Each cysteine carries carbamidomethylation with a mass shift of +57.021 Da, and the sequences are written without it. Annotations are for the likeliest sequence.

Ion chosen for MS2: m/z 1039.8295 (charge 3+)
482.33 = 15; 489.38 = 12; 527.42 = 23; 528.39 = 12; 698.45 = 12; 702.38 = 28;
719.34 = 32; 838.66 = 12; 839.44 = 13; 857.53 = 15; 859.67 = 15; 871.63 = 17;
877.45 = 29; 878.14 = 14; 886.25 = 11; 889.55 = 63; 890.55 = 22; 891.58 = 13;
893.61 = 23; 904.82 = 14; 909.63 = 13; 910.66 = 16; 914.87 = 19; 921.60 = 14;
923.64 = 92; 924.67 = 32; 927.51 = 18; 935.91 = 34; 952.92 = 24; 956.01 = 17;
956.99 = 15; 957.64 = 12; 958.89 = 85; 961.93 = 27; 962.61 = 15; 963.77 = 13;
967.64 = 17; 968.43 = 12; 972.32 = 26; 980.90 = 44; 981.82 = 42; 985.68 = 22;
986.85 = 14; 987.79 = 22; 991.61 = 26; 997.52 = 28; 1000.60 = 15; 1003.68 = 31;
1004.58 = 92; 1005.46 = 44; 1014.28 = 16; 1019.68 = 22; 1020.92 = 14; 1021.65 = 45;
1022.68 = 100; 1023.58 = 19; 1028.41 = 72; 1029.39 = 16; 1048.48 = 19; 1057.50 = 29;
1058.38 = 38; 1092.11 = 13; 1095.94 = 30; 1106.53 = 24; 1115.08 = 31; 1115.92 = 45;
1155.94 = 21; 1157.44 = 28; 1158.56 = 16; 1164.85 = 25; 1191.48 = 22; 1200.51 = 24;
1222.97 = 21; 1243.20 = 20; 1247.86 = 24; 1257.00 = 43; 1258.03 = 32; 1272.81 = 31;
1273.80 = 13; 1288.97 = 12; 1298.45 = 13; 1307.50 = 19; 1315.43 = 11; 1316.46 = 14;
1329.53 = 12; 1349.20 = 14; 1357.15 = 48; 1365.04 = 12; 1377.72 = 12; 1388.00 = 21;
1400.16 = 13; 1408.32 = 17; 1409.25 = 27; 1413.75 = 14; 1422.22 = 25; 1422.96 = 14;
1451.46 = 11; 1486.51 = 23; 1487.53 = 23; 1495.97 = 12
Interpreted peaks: 489.38 is y5, 719.34 is b6, 889.55 is y9, 890.55 is y9 iso1, 923.64 is y17++, 927.51 is b8, 958.89 is y26+++, 980.90 is y18++, 1004.58 is y10, 1005.46 is y10 iso1, 1057.50 is b18++, 1095.94 is y20++, 1115.08 is b19++, 1157.44 is b10, 1158.56 is b10 iso1, 1164.85 is y21++, 1257.00 is y23++, 1272.81 is b11, 1273.80 is b11 iso1, 1315.43 is b23++, 1388.00 is y25++, 1422.22 is b25++
Candidate peptides: {"EDVYVLAHDDDRTERLADN(+0.98)TNANTIGAK": "fair, 65%", "EDVYVLAHDDDR(+0.98)TERLADNTNANTIGAK": "speculative, 15%", "EDVYVLAHDDDRTERLADNTN(+0.98)ANTIGAK": "speculative, 5%"}
Positional isomers that this scan does not fully resolve.
Species: Bacillus subtilis; Precursor neutral mass: 3116.467 Da

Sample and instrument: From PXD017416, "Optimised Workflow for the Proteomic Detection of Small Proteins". The analysed material came from Bacillus subtilis subsp. subtilis str. 168. Conditions of this sample: strain: 168 trp+; material: cells (intracellular proteins); extract: Lys-C digest; method: LTQ Orbitrap Elite, CID. These are CID spectra. Fragment masses are of low resolution, good to about 0.5 m/z.